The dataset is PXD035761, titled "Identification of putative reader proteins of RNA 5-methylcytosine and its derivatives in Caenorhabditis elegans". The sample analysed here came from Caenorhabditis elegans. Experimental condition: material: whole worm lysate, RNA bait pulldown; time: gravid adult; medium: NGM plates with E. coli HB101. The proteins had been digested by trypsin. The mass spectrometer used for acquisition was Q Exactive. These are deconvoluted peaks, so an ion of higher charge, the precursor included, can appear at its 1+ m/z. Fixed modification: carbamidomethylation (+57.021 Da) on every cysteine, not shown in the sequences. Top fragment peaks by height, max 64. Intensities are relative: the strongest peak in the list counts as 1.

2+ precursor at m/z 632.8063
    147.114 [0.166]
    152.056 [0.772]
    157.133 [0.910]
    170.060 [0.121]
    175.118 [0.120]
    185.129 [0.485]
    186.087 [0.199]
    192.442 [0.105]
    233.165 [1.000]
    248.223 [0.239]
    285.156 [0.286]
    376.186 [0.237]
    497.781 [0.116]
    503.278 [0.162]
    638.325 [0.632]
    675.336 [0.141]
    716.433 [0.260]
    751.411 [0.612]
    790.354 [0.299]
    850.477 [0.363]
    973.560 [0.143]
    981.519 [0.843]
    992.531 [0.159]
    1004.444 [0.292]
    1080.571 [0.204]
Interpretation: IFDVDGN(+0.98)GALDK (95%)
Mods: deamidation on N7; Elemental formula: C55H85N13O21; Monoisotopic mass: 1263.5983 Da; Precursor error: -0.2 ppm; Explained intensity: 26%; Bond coverage: 6 of 11; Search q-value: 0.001; Protein: Calcium uptake protein 1 homolog, mitochondrial (micu-1, Q95PZ2); Neutral mass: 1263.598 Da; Stretches of unproven order: I1-F2, G6-N7, G8-D11
Assignments:
147.114  y1
233.165  a2
376.186  b3
503.278  y5
675.336  y7
790.354  y8
1004.444  y10